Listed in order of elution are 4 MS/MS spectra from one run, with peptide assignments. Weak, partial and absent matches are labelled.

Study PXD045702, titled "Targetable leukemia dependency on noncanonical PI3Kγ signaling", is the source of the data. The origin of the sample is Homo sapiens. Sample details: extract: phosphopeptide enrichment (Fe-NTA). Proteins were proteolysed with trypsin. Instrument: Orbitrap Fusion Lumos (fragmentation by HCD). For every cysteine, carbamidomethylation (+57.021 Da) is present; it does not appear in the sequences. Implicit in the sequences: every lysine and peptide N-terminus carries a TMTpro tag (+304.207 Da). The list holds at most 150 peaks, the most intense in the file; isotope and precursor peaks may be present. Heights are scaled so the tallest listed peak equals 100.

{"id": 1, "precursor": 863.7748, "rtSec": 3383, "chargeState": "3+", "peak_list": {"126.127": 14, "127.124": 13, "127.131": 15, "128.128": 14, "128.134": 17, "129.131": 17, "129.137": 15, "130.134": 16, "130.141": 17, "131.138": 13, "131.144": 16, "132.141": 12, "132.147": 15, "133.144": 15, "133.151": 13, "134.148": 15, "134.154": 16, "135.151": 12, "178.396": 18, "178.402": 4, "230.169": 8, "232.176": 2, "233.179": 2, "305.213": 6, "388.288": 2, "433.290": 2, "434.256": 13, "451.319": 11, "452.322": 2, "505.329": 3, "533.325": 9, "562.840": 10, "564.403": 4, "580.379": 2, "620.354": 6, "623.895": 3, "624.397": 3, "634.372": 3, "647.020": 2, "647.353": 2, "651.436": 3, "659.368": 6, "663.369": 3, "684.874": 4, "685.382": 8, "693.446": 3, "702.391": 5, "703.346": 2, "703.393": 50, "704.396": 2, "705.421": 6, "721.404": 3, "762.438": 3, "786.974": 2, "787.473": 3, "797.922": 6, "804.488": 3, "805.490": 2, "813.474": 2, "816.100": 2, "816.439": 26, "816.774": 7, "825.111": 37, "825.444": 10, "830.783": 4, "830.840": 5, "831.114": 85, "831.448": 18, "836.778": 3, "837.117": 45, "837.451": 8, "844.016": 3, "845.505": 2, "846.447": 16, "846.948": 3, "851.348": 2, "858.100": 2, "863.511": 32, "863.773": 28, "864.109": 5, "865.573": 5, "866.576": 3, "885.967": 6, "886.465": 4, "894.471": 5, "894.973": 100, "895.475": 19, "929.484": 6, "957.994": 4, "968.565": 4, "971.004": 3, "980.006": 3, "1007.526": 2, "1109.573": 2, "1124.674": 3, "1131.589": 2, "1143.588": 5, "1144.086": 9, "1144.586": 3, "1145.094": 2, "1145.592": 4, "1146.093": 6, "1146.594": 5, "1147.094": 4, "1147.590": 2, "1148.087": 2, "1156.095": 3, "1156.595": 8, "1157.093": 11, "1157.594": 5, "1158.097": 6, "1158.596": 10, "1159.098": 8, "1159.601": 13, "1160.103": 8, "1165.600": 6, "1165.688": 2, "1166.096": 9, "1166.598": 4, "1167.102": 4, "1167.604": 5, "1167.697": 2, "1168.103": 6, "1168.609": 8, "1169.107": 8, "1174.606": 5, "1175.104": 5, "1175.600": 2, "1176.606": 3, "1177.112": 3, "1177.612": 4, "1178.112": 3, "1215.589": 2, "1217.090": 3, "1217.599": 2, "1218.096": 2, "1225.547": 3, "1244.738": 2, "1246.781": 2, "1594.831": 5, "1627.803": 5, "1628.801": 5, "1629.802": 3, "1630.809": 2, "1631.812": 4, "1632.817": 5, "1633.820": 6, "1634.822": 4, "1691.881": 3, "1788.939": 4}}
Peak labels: y1 451.319; y2 564.403; y3 693.446; y5 968.565; y6 1124.674; y6²⁺ 562.840; y7²⁺ 620.354; y8²⁺ 684.874; y10 1594.831; y10²⁺ 797.922; y11 1691.881; y11²⁺ 846.447; y12 1788.939; y12²⁺ 894.973; b1 434.256; b2 533.325; b3 634.372; y12-H2O²⁺ 885.967; y13-H3PO4²⁺ 929.484; y14-H3PO4²⁺ 980.006; b4-H3PO4 703.393; a2 505.329; precursor-H3PO4³⁺ 831.114; precursor-NH3³⁺ 858.100; precursor³⁺ 863.773; cleaved tag 305.213; tag reporter 126.127; tag reporter 127.124; tag reporter 127.131; tag reporter 128.128; tag reporter 128.134; tag reporter 129.131; tag reporter 129.137; tag reporter 130.134; tag reporter 130.141; tag reporter 131.138; tag reporter 131.144; tag reporter 132.141; tag reporter 132.147; tag reporter 133.144; tag reporter 133.151; tag reporter 134.148; tag reporter 134.154; tag reporter 135.151; y1 13C 452.322; b4-H3PO4 13C 704.396; precursor-H3PO4³⁺ 13C 831.448; y11²⁺ 13C 846.948; precursor³⁺ 13C 864.109; y12-H2O²⁺ 13C 886.465; y12²⁺ 13C 895.475
Peptide: EVTS(ph)PPPEEDRFQELK
Conf.: 99%
Other possibilities: none
Mods: phosphorylation on S4 | Cleavages seen: 13 of 15 | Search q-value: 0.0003 | Protein match: BLOC-2 complex member HPS5 (HPS5, Q9UPZ3) | Organism: Homo sapiens

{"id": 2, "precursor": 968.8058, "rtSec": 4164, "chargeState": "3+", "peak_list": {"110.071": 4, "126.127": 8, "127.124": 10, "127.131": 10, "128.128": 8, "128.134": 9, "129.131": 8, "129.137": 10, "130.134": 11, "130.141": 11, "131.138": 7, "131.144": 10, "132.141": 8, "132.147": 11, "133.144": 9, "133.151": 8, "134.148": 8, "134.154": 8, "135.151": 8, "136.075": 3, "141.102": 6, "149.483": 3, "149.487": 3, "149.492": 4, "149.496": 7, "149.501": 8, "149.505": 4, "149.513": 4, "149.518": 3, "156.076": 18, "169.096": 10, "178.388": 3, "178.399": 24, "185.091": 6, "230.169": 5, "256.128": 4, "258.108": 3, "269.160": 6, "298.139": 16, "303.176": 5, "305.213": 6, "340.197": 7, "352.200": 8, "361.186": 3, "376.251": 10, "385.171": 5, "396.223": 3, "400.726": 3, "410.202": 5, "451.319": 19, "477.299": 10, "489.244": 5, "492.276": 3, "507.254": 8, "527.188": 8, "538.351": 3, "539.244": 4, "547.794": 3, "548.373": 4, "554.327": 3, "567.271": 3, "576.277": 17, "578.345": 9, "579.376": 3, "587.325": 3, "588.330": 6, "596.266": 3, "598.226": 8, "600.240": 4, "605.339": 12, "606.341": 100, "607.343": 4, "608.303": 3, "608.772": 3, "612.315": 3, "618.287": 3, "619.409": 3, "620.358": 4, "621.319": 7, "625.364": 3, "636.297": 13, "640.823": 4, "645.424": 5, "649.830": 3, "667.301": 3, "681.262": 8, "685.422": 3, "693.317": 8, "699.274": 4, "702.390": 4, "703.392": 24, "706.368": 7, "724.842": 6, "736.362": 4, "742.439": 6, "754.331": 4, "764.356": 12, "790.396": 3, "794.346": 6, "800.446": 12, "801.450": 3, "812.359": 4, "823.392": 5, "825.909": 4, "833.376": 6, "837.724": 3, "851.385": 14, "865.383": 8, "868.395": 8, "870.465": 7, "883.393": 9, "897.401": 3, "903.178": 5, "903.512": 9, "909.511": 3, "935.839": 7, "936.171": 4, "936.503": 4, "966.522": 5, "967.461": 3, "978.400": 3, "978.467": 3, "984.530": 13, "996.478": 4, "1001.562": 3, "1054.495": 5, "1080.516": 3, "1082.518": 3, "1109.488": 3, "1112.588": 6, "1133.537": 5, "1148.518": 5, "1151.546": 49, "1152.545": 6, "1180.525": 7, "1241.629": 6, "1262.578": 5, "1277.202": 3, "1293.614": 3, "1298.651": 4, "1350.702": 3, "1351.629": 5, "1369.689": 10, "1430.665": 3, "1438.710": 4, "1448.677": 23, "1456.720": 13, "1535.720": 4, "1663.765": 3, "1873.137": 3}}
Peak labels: y1 156.076; y2 269.160; y3 340.197; y5 554.327; y6 625.364; y7 868.395; y9 1054.495; y10 1151.546; y10²⁺ 576.277; y12 1351.629; y13 1448.677; y13²⁺ 724.842; y14 1535.720; y16 1663.765; b1 376.251; b2 477.299; b3 606.341; b4 703.392; b5 800.446; b7 984.530; b8 1112.588; b9 1241.629; b10 1298.651; b11 1369.689; b12 1456.720; y10-H2O 1133.537; y10-H2O²⁺ 567.271; y11-H2O 1262.578; y13-H2O 1430.665; b3-H2O 588.330; b7-H2O 966.522; b12-H2O 1438.710; a3 578.345; internal PA-CO 141.102; internal PA 169.096; internal PS 185.091; internal ASP 256.128; internal QE 258.108; internal PAE 298.139; internal SPAE 385.171; internal PPSQ 410.202; internal PPPSQ 507.254; internal PSVY(ph) 527.188; internal PPSQE 539.244; internal PPSQEG 596.266; internal PSVY(ph)A 598.226; internal PPPSQE 636.297; internal PSVY(ph)AT 699.274; immonium H 110.071; immonium Y 136.075; cleaved tag 305.213; tag reporter 126.127; tag reporter 127.124; tag reporter 127.131; tag reporter 128.128; tag reporter 128.134; tag reporter 129.131; tag reporter 129.137; tag reporter 130.134; tag reporter 130.141; tag reporter 131.138; tag reporter 131.144; tag reporter 132.141; tag reporter 132.147; tag reporter 133.144; tag reporter 133.151; tag reporter 134.148; tag reporter 134.154; tag reporter 135.151; b3 13C 607.343; b5 13C 801.450; y10 13C 1152.545
Peptide: ATEPPPSQEGASPAEPSVY(ph)ATLAIH
Conf.: 99%
Other possibilities: none
Mods: phosphorylation on Y19 | Cleavages seen: 20 of 24 | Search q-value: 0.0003 | Protein match: Leukocyte immunoglobulin-like receptor subfamily B member 4 (LILRB4, Q8NHJ6) | Organism: Homo sapiens

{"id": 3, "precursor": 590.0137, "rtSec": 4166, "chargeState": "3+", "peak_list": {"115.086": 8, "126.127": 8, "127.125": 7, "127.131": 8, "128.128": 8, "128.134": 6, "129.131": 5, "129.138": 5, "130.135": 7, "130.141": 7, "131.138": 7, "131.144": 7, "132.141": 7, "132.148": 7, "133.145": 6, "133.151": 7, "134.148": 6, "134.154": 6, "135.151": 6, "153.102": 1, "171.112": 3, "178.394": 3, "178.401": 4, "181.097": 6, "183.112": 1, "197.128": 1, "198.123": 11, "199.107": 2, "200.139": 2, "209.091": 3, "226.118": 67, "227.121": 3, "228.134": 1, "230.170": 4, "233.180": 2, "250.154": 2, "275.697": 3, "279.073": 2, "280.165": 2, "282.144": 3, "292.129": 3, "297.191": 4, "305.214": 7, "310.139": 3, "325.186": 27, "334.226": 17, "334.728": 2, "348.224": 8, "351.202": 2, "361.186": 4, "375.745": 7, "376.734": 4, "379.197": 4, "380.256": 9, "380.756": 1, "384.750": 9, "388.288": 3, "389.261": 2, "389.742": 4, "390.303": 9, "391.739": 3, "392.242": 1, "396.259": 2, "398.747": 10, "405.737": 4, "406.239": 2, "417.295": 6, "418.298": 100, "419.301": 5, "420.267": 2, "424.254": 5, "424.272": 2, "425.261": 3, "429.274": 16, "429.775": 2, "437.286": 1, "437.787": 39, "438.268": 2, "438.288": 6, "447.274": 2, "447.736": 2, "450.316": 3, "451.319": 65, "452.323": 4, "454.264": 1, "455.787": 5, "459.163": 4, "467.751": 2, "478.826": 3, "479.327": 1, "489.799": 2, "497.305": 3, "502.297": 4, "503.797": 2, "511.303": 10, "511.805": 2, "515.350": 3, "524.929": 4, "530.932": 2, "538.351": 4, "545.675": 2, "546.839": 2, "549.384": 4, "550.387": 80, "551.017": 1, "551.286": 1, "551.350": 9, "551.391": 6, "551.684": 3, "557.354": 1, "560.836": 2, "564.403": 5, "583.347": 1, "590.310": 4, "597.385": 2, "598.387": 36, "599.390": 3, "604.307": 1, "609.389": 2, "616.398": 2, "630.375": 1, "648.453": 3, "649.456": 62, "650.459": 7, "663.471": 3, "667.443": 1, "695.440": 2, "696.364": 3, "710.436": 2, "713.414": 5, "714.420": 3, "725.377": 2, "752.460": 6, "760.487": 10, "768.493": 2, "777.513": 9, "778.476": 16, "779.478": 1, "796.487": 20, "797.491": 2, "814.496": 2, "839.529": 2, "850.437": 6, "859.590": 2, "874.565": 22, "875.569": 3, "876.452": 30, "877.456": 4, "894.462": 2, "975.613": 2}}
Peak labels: y1 451.319; y2 550.387; y2²⁺ 275.697; y3 649.456; y4 777.513; y4²⁺ 389.261; y5 874.565; y5²⁺ 437.787; y6 975.613; b1 418.298; b2 515.350; b3 696.364; b5 894.462; y4-NH3 760.487; y5-NH3²⁺ 429.274; b3-H3PO4 598.387; b4-H3PO4 695.440; b5-H3PO4 796.487; b5-H2O 876.452; a1 390.303; precursor-H3PO4³⁺ 557.354; internal PT-CO 171.112; internal PT-H2O 181.097; internal PQ-CO 198.123; internal PT 199.107; internal QV-CO 200.139; internal PQ 226.118; internal QV 228.134; internal PT(ph) 279.073; internal PQV 325.186; internal PQVV 424.254; cleaved tag 305.214; tag reporter 126.127; tag reporter 127.125; tag reporter 127.131; tag reporter 128.128; tag reporter 128.134; tag reporter 129.131; tag reporter 129.138; tag reporter 130.135; tag reporter 130.141; tag reporter 131.138; tag reporter 131.144; tag reporter 132.141; tag reporter 132.148; tag reporter 133.145; tag reporter 133.151; tag reporter 134.148; tag reporter 134.154; tag reporter 135.151; internal PQ 13C 227.121; b1 13C 419.301; internal PQVV 13C 425.261; y5-NH3²⁺ 13C 429.775; y5²⁺ 13C 438.288; y1 13C 452.323; b3-H3PO4 13C 599.390; y3 13C 650.459; b5-H3PO4 13C 797.491; y5 13C 875.569; b5-H2O 13C 877.456
Peptide: LPT(ph)PTPQVVK
Conf.: 99%
Other possibilities: none
Mods: phosphorylation on T3 | Cleavages seen: 9 of 9 | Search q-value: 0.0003 | Protein match: Isoform 4 of Microtubule-associated protein 4 (MAP4, P27816-4) | Organism: Homo sapiens

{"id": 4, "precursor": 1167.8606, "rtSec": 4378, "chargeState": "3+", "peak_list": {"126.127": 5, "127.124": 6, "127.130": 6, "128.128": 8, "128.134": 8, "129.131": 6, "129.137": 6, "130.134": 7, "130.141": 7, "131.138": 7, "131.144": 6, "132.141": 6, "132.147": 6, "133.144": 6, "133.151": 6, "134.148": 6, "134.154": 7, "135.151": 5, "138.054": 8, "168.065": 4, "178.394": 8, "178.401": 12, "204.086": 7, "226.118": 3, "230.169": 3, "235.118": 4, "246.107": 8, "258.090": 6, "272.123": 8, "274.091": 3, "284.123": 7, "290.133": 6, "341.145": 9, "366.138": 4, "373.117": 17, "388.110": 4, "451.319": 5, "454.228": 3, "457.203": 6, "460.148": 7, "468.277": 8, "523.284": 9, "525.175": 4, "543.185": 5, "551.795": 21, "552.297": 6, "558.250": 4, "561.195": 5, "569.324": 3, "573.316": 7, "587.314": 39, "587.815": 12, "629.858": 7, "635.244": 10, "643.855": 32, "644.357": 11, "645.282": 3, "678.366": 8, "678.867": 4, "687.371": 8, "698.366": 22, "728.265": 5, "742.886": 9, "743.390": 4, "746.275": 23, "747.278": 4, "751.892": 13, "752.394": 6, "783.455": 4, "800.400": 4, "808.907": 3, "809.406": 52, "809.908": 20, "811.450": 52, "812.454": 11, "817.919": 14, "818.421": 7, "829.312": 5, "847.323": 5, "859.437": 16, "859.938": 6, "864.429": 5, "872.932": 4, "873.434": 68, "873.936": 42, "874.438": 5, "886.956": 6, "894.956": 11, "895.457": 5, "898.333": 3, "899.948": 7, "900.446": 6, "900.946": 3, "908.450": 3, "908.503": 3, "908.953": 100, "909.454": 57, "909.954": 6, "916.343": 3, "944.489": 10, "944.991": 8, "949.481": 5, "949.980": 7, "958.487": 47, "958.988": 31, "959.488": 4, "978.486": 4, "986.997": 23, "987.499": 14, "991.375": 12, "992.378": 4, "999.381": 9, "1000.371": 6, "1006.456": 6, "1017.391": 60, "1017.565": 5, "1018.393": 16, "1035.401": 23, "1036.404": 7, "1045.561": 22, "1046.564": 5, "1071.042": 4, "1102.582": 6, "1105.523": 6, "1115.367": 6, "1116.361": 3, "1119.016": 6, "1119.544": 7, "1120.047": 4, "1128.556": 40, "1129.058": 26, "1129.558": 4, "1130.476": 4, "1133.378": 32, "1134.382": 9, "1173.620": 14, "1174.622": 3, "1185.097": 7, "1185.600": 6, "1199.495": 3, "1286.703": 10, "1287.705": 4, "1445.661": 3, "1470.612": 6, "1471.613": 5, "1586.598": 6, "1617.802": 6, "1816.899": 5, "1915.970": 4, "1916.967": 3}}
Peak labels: y3 388.110; y10 1133.378; y15 1586.598; b1 468.277; b2 569.324; b3 698.366; b4 811.450; b5 908.503; b6 1045.561; b6²⁺ 523.284; b7 1102.582; b7²⁺ 551.795; b8 1173.620; b8²⁺ 587.314; b9 1286.703; b9²⁺ 643.855; b10²⁺ 687.371; b11²⁺ 751.892; b12 1617.802; b12²⁺ 809.406; b13²⁺ 873.434; b14 1816.899; b14²⁺ 908.953; b15 1915.970; b15²⁺ 958.487; b16²⁺ 986.997; b18²⁺ 1071.042; b19²⁺ 1128.556; b20²⁺ 1185.097; y3-H3PO4 290.133; y10-H3PO4 1035.401; y10-H2O 1115.367; b10-H2O²⁺ 678.366; b11-H2O²⁺ 742.886; b12-H2O²⁺ 800.400; b13-H2O²⁺ 864.429; b14-H2O²⁺ 899.948; b15-H2O²⁺ 949.481; b15-NH3²⁺ 949.980; b16-NH3²⁺ 978.486; b19-H2O²⁺ 1119.544; a4 783.455; a6 1017.565; internal GPA 226.118; internal PH 235.118; internal STG 246.107; internal PC 258.090; internal PAD 284.123; internal GPAD 341.145; internal PCD 373.117; internal PCDS 460.148; internal PCDST 561.195; tag reporter 126.127; tag reporter 127.124; tag reporter 127.130; tag reporter 128.128; tag reporter 128.134; tag reporter 129.131; tag reporter 129.137; tag reporter 130.134; tag reporter 130.141; tag reporter 131.138; tag reporter 131.144; tag reporter 132.141; tag reporter 132.147; tag reporter 133.144; tag reporter 133.151; tag reporter 134.148; tag reporter 134.154; tag reporter 135.151; b7²⁺ 13C 552.297; b8²⁺ 13C 587.815; b9²⁺ 13C 644.357; b10-H2O²⁺ 13C 678.867; b11-H2O²⁺ 13C 743.390; b11²⁺ 13C 752.394; b12²⁺ 13C 809.908; b4 13C 812.454; b13²⁺ 13C 873.936; b13²⁺ 13C2 874.438; b14-H2O²⁺ 13C 900.446; b14-H2O²⁺ 13C2 900.946; b14²⁺ 13C 909.454; b14²⁺ 13C2 909.954; b15²⁺ 13C 958.988; b15²⁺ 13C2 959.488; b16²⁺ 13C 987.499; y10-H3PO4 13C 1036.404; b6 13C 1046.564; y10-H2O 13C 1116.361; b19-H2O²⁺ 13C 1120.047; b19²⁺ 13C 1129.058; b19²⁺ 13C2 1129.558; y10 13C 1134.382; b8 13C 1174.622; b20²⁺ 13C 1185.600; b9 13C 1287.705; b15 13C 1916.967
Peptide: YTELPHGAISEDQAVGPADIPCDSTGQTS(ph)T
Conf.: 50%
Other possibilities: YTELPHGAISEDQAVGPADIPCDSTGQT(ph)ST, 25%; YTELPHGAISEDQAVGPADIPCDSTGQTST(ph), 15%; YTELPHGAISEDQAVGPADIPCDS(ph)TGQTST, 5%
Protein match: dCTP pyrophosphatase 1 (DCTPP1, Q9H773) | Organism: Homo sapiens